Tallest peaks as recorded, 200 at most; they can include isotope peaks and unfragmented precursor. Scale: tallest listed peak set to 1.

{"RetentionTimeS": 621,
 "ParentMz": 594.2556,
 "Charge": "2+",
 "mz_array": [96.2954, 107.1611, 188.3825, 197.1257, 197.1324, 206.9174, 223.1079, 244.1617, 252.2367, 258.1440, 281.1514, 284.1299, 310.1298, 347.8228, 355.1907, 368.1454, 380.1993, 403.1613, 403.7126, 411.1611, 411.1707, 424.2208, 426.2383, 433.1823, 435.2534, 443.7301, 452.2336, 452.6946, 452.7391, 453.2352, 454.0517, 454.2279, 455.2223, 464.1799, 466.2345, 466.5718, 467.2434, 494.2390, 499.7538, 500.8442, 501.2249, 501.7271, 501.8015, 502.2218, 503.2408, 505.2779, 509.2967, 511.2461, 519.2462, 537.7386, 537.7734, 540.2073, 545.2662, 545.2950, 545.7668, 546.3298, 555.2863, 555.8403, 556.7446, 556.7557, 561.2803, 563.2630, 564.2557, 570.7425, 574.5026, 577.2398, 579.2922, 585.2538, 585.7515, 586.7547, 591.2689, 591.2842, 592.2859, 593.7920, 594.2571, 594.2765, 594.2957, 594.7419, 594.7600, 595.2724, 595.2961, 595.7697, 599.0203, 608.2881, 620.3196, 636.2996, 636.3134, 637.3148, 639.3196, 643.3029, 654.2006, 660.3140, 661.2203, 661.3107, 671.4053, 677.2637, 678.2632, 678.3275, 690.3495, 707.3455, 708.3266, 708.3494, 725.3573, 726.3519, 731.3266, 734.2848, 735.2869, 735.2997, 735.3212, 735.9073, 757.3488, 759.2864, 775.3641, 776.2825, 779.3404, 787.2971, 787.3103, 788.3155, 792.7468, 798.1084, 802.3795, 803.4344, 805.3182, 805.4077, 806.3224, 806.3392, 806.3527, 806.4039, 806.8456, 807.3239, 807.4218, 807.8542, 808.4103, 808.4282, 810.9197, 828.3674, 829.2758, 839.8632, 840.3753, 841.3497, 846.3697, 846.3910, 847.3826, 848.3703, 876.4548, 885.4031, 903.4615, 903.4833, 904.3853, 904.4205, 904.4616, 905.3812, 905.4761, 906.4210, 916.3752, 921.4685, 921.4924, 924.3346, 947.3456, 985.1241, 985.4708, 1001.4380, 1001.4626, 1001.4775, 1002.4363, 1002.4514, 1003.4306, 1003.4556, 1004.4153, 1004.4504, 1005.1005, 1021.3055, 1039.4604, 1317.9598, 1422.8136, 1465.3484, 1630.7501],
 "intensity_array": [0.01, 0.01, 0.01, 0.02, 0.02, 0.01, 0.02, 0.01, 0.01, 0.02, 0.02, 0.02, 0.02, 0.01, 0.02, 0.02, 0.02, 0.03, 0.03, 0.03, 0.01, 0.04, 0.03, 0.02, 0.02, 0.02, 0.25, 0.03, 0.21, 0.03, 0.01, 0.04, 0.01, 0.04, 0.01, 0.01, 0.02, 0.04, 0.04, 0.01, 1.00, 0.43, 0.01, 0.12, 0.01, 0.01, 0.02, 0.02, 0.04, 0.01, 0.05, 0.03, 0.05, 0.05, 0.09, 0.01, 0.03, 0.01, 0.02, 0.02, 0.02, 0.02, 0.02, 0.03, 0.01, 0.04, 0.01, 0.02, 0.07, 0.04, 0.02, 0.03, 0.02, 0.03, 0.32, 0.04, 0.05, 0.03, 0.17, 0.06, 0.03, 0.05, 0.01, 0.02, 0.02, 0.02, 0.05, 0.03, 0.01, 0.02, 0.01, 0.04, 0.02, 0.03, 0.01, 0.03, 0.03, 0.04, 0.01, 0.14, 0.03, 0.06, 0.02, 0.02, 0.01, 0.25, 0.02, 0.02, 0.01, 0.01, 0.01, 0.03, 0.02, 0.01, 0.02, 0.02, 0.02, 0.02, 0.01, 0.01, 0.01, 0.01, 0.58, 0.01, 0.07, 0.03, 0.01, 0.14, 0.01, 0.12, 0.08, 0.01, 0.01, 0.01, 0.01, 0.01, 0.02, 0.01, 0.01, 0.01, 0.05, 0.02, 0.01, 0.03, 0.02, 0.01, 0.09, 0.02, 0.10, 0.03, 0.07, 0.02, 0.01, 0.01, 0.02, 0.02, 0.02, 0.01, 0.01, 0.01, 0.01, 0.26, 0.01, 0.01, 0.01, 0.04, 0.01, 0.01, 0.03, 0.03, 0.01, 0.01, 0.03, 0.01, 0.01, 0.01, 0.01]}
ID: GEPVAGHES[+79.9663]PK [near certain]
Modified residues: phosphorylation on S9
Share of listed intensity explained: 60%
Protein: Protein transport protein Sec31A (SEC31A, O94979)
Position in protein: 791-801
Organism: Homo sapiens
Observed mass: 1186.497 Da
Peak identities: 197.1257 [internal-PV], 244.1617 [y2], 403.1613 [y7^2], 403.7126 [y8-98^2], 411.1611 [y3], 452.2336 [y9-98^2], 452.6946 [y8^2], 452.7391 [y9-98^2+i], 454.2279 [b5], 501.2249 [y9^2], 501.7271 [y9^2+i], 511.2461 [b6], 540.2073 [y4], 545.2662 [precursor-98^2], 556.7446 [y10-18^2], 579.2922 [y5-98], 585.2538 [precursor-18^2], 585.7515 [precursor-17^2], 591.2842 [internal-PVAGHE], 592.2859 [internal-PVAGHE+i], 594.2571 [precursor^2], 636.3134 [y6-98], 637.3148 [y6-98+i], 677.2637 [y5], 707.3455 [y7-98], 708.3494 [y7-98+i], 734.2848 [y6], 735.2869 [y6+i], 787.3103 [y7-18], 805.3182 [y7], 806.3224 [y7+i], 806.4039 [y8-98], 846.3697 [b9-98], 903.4615 [y9-98], 904.3853 [y8], 905.3812 [y8+i], 1001.4380 [y9], 1002.4363 [y9+i]

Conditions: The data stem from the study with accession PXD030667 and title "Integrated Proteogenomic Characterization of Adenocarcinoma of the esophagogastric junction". Species: Homo sapiens. Proteins were subjected to digestion with trypsin. Analysis was carried out on autoflex.